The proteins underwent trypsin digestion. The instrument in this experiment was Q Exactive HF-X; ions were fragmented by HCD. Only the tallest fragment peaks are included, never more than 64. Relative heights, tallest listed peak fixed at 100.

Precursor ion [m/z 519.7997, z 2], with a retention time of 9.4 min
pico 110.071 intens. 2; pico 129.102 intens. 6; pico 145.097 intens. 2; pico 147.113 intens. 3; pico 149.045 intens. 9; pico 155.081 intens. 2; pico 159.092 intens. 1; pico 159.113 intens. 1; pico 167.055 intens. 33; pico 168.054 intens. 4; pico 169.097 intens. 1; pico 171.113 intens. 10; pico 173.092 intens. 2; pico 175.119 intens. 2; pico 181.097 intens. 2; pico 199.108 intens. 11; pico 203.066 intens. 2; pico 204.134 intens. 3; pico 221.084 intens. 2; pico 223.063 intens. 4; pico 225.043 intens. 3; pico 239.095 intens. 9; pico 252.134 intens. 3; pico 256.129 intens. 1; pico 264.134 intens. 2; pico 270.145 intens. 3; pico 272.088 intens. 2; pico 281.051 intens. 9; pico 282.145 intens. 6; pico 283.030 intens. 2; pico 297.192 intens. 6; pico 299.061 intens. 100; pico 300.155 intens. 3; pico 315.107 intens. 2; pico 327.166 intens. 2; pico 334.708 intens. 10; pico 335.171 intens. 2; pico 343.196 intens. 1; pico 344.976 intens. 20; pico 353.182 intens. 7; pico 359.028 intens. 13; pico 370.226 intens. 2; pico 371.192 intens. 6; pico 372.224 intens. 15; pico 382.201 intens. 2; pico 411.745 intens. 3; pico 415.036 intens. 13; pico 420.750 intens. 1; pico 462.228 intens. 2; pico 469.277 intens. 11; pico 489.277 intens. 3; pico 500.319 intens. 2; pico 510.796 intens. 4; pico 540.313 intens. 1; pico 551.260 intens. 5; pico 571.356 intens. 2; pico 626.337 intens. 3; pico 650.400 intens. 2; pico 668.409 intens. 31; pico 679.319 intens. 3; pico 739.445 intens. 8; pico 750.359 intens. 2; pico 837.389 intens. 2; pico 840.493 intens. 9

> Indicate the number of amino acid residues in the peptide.
11 residues.

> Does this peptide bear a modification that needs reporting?
No modification to report.

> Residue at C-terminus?
Lysine (K)

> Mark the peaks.
y1 147.113
y2 204.134
y4 372.224
y5 500.319
y6 571.356
y7 668.409
y7++ 334.708
y8 739.445
y8++ 370.226
y9 840.493
y9++ 420.750
y10++ 469.277
b2 199.108
b3 300.155
b4 371.192
y1-H2O 129.102
y9-H2O++ 411.745
b2-H2O 181.097
b3-H2O 282.145
b4-H2O 353.182
a2 171.113
a4 343.196
parent-H2O++ 510.796
internal PTA-H2O 252.134
internal PTA 270.145
internal PAK 297.192

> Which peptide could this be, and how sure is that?
TPTAPAKPAGK
Confidence: 0.99
Likely co-fragmented peptide: SDSAQSASMR, 2+, precursor 520.23. Ions: y1 175.119, b2 203.066, y5 551.260, y6 679.319, y7 750.359, y8 837.389